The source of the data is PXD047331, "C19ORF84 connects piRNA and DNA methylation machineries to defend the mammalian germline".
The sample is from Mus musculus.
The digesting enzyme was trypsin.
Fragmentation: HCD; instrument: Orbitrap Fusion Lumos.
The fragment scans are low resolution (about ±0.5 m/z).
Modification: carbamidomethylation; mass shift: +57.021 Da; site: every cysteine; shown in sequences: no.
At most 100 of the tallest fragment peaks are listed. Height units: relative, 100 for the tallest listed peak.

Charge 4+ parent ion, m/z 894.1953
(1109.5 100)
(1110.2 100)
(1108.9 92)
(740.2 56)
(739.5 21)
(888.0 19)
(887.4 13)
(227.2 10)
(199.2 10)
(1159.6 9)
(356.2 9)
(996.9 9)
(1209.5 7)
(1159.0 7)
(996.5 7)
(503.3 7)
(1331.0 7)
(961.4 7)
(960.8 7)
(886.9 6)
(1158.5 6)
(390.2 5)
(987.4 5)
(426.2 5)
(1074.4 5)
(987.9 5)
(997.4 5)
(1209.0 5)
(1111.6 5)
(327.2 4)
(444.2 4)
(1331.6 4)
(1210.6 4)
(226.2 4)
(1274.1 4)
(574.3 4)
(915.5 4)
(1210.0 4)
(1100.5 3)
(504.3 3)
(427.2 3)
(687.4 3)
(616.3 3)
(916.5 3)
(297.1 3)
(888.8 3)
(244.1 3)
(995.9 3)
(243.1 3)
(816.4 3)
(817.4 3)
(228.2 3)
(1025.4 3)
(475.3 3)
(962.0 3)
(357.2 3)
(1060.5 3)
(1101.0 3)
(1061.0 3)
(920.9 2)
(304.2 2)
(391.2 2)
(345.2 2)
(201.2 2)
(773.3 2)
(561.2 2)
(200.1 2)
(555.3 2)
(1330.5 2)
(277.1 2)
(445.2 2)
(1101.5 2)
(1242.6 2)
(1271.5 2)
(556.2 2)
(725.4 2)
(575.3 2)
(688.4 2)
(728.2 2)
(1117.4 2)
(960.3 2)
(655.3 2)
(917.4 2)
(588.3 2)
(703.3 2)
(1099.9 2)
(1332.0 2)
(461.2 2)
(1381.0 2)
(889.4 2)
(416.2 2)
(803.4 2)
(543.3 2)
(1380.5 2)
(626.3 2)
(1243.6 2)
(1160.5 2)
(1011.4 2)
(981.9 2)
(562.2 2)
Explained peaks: 199.2 (a_2) | 227.2 (b_2) | 304.2 (y_2) | 356.2 (b_3) | 357.2 (b_3 iso1) | 503.3 (b_4) | 561.2 (y_4) | 616.3 (b_5) | 687.4 (b_6) | 739.5 (y_18^3) | 816.4 (b_7) | 915.5 (b_8) | 995.9 (y_16^2) | 1108.9 (y_18^2)
Top candidate: ILEFLAEVNETVPQAFPTHYEEALRDQEER, 99%
Cleavages seen: 11 of 29 | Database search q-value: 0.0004 | Protein match: Melanoma-associated antigen B4 (Mageb4, A2A9R3) | Organism: Mus musculus | Observed mass: 3572.752 Da | Residues whose order the peaks leave open: N9-V12, P13-Q14, A15-D26, Q27-E28, E29-R30